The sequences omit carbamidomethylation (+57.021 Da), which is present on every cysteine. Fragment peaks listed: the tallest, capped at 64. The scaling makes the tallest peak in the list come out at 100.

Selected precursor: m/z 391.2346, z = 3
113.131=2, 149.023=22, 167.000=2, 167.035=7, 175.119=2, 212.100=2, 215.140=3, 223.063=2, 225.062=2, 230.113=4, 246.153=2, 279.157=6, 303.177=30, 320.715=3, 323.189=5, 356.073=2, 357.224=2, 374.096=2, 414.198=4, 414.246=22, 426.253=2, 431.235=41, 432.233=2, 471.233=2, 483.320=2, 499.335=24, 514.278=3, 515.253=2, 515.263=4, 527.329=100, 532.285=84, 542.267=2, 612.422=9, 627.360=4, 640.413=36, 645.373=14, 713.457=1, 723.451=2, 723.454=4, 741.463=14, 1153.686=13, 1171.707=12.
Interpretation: RVTGIITQGAR (99%)
Modifications: none | Precursor mass error: -1.1 ppm | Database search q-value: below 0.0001 | Observed mass: 1170.682 Da | Residues the ladder does not order: R1-T3
Fragment matches:
113.131=2 = unknown, 149.023=22 = unknown, 167.000=2 = unknown, 167.035=7 = unknown, 175.119=2 = y1, 212.100=2 = unknown, 215.140=3 = internal IT, 223.063=2 = unknown, 225.062=2 = unknown, 230.113=4 = internal TQ, 246.153=2 = y2, 279.157=6 = unknown, 303.177=30 = y3, 320.715=3 = b6^2, 323.189=5 = y6^2, 356.073=2 = unknown, 357.224=2 = b3, 374.096=2 = unknown, 414.198=4 = unknown, 414.246=22 = b4, 426.253=2 = b8-H2O^2, 431.235=41 = y4, 432.233=2 = unknown, 471.233=2 = unknown, 483.320=2 = unknown, 499.335=24 = a5, 514.278=3 = y5-H2O, 515.253=2 = y5-NH3, 515.263=4 = unknown, 527.329=100 = b5, 532.285=84 = y5, 542.267=2 = unknown, 612.422=9 = a6, 627.360=4 = y6-H2O, 640.413=36 = b6, 645.373=14 = y6, 713.457=1 = unknown, 723.451=2 = b7-H2O, 723.454=4 = unknown, 741.463=14 = b7, 1153.686=13 = unknown, 1171.707=12 = unknown.

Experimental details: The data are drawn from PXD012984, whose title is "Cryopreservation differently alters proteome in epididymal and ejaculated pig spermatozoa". Taxon: Sus scrofa domesticus. Experimental condition: material: spermatozoa. Proteins were subjected to digestion with trypsin. MS instrument: TripleTOF 5600.